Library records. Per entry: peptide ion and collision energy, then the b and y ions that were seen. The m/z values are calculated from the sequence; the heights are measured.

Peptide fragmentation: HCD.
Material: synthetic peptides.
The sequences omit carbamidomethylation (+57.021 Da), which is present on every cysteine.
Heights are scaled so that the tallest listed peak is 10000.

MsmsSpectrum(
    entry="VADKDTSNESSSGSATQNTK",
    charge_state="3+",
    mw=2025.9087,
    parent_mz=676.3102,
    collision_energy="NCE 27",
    peakList=[(171.113, 2123, "b2"), (362.203, 1466, "y3"), (480.717, 5103, "b9^2"), (490.262, 1263, "y4"), (524.233, 3760, "b10^2"), (591.310, 5737, "y5"), (662.347, 3372, "y6"), (749.379, 5986, "y7"), (806.400, 10000, "y8"), (831.384, 2090, "b8"), (893.432, 7847, "y9"), (960.427, 3608, "b9"), (964.427, 1915, "y19^2"), (980.464, 3774, "y10"), (1047.459, 1697, "b10"), (1067.496, 2803, "y11")]
)

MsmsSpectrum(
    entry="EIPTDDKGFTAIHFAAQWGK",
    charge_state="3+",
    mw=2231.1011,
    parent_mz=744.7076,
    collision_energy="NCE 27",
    peakList=[(147.113, 621, "y1"), (204.134, 634, "y2"), (243.134, 1976, "b2"), (390.214, 751, "y3"), (472.741, 2212, "y8^2"), (518.272, 286, "y4"), (529.283, 416, "y9^2"), (564.801, 192, "y10^2"), (588.283, 149, "b11^2"), (589.309, 617, "y5"), (615.325, 284, "y11^2"), (660.346, 1468, "y6"), (688.859, 143, "y12^2"), (713.354, 823, "b13^2"), (717.370, 1198, "y13^2"), (781.417, 942, "y14^2"), (786.888, 220, "b14^2"), (807.415, 2433, "y7"), (822.407, 199, "b15^2"), (838.931, 900, "y15^2"), (857.925, 202, "b16^2"), (896.444, 908, "y16^2"), (921.955, 269, "b17^2"), (944.474, 1369, "y8"), (946.968, 976, "y17^2"), (995.495, 10000, "y18^2"), (1003.473, 163, "b9"), (1057.558, 165, "y9"), (1128.595, 140, "y10"), (1229.643, 136, "y11"), (1288.642, 397, "b12")]
)

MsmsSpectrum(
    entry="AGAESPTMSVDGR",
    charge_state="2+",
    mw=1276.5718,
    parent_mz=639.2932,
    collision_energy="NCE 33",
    peakList=[(129.066, 2063, "b2"), (175.119, 510, "y1"), (200.103, 2776, "b3"), (232.140, 6440, "y2"), (329.146, 952, "b4"), (347.167, 3130, "y3"), (416.178, 820, "b5"), (431.708, 2343, "y8^2"), (446.236, 775, "y4"), (475.224, 696, "y9^2"), (513.230, 93, "b6"), (533.268, 2285, "y5"), (614.278, 89, "b7"), (664.308, 1573, "y6"), (745.319, 110, "b8"), (765.356, 1597, "y7"), (862.409, 10000, "y8"), (931.419, 451, "b10"), (949.441, 4429, "y9"), (1078.483, 957, "y10"), (1103.467, 51, "b12"), (1149.521, 114, "y11")]
)

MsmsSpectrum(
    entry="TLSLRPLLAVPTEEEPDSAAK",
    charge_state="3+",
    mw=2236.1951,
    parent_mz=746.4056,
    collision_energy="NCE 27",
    peakList=[(147.113, 181, "y1"), (215.139, 479, "b2"), (218.150, 157, "y2"), (289.187, 62, "y3"), (294.653, 63, "y6^2"), (302.171, 44, "b3"), (376.219, 422, "y4"), (391.250, 49, "b7^2"), (447.792, 531, "b8^2"), (483.311, 2480, "b9^2"), (488.217, 37, "y9^2"), (491.246, 52, "y5"), (532.845, 549, "b10^2"), (538.741, 50, "y10^2"), (571.356, 224, "b5"), (587.267, 10000, "y11^2"), (636.801, 490, "y12^2"), (717.341, 636, "y7"), (781.493, 184, "b7"), (825.459, 69, "b15^2"), (846.384, 934, "y8"), (894.577, 548, "b8"), (911.981, 52, "y17^2"), (965.614, 4407, "b9"), (975.427, 1107, "y9"), (1012.039, 597, "y19^2"), (1064.683, 6572, "b10"), (1076.474, 1089, "y10"), (1173.527, 4893, "y11"), (1262.783, 58, "b12"), (1272.595, 71, "y12")]
)

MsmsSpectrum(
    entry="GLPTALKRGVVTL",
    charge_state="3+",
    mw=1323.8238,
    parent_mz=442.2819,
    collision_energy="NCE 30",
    peakList=[(132.102, 2612, "y1"), (171.113, 3157, "b2"), (233.150, 2296, "y2"), (332.218, 160, "y3"), (478.816, 714, "y9^2"), (529.340, 1908, "y10^2"), (577.866, 10000, "y11^2"), (644.409, 261, "y6"), (772.504, 737, "y7"), (885.588, 388, "y8"), (956.625, 936, "y9"), (1057.673, 658, "y10")]
)

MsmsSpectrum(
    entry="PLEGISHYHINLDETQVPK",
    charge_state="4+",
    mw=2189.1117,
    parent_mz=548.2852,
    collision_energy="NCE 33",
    peakList=[(147.113, 2417, "y1"), (211.144, 2952, "b2"), (244.166, 10000, "y2"), (286.674, 342, "y5^2"), (340.187, 1099, "b3"), (343.234, 1434, "y3"), (383.201, 274, "b10^3"), (397.208, 1170, "b4"), (421.216, 4785, "b11^3"), (449.227, 299, "b8^2"), (458.910, 674, "b12^3"), (471.293, 1261, "y4"), (497.253, 1981, "b13^3"), (510.292, 544, "b5"), (517.756, 5117, "b9^2"), (522.272, 474, "y9^2"), (572.340, 2427, "y5"), (574.298, 1816, "b10^2"), (597.324, 526, "b6"), (631.320, 4209, "b11^2"), (687.862, 691, "b12^2"), (698.360, 427, "y18^3"), (701.383, 2954, "y6"), (728.875, 746, "y12^2"), (734.383, 1104, "b7"), (745.375, 2585, "b13^2"), (809.897, 1153, "b14^2"), (816.410, 2517, "y7"), (860.420, 566, "b15^2"), (897.446, 821, "b8"), (897.463, 821, "y15^2"), (929.494, 812, "y8"), (1034.505, 468, "b9"), (1043.537, 488, "y9")]
)

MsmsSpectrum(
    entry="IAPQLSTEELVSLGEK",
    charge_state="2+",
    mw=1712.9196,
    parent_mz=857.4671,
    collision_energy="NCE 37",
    peakList=[(147.113, 1914, "y1"), (185.128, 966, "b2"), (276.155, 710, "y2"), (282.181, 536, "b3"), (333.177, 4321, "y3"), (410.240, 962, "b4"), (446.261, 3835, "y4"), (533.293, 10000, "y5"), (632.361, 3491, "y6"), (745.445, 2327, "y7"), (874.488, 2383, "y8"), (969.489, 336, "b9"), (1003.531, 1660, "y9"), (1104.578, 2515, "y10"), (1191.610, 7158, "y11"), (1268.673, 243, "b12"), (1304.694, 5029, "y12"), (1432.753, 630, "y13"), (1529.806, 346, "y14")]
)

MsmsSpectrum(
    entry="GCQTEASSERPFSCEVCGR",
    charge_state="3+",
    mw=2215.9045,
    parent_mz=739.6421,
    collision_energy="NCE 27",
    peakList=[(175.119, 252, "y1"), (218.059, 1626, "b2"), (346.118, 392, "b3"), (634.287, 973, "y10^2"), (698.808, 897, "y11^2"), (742.324, 2445, "y12^2"), (785.840, 5830, "y13^2"), (821.359, 7432, "y14^2"), (885.880, 5498, "y15^2"), (936.404, 10000, "y16^2"), (1000.433, 5425, "y17^2"), (1111.466, 387, "y9")]
)

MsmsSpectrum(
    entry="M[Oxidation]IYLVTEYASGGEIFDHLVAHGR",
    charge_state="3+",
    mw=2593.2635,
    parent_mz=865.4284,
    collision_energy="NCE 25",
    peakList=[(175.119, 390, "y1"), (261.127, 2490, "b2"), (395.228, 272, "y7^2"), (424.190, 3892, "b3"), (440.236, 315, "y4"), (537.274, 2084, "b4"), (636.343, 1500, "b5"), (704.360, 493, "y13^2"), (747.876, 1099, "y14^2"), (789.448, 481, "y7"), (864.926, 3423, "y16^2"), (866.433, 8574, "b7"), (929.448, 2330, "y17^2"), (979.971, 10000, "y18^2"), (1029.496, 5679, "b8"), (1029.506, 5679, "y19^2"), (1086.048, 3860, "y20^2"), (1167.579, 6025, "y21^2")]
)

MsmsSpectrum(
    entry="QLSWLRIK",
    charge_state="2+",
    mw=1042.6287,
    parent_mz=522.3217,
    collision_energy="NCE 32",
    peakList=[(147.113, 1420, "y1"), (242.150, 1494, "b2"), (260.197, 610, "y2"), (329.182, 430, "b3"), (358.234, 899, "y5^2"), (401.750, 1855, "y6^2"), (416.298, 1989, "y3"), (449.269, 1271, "b7^2"), (458.292, 419, "y7^2"), (529.382, 4058, "y4"), (715.461, 2264, "y5"), (802.493, 10000, "y6"), (897.531, 319, "b7"), (915.577, 1012, "y7")]
)

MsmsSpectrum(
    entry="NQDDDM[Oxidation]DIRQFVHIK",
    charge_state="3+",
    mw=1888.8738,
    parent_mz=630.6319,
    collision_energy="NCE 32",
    peakList=[(147.113, 2629, "y1"), (243.109, 3208, "b2"), (260.197, 2225, "y2"), (397.256, 2329, "y3"), (464.280, 753, "y7^2"), (496.324, 694, "y4"), (520.822, 8311, "y8^2"), (578.335, 1104, "y9^2"), (651.853, 3450, "y10^2"), (709.366, 3101, "y11^2"), (766.880, 6167, "y12^2"), (824.393, 10000, "y13^2"), (888.423, 591, "y14^2")]
)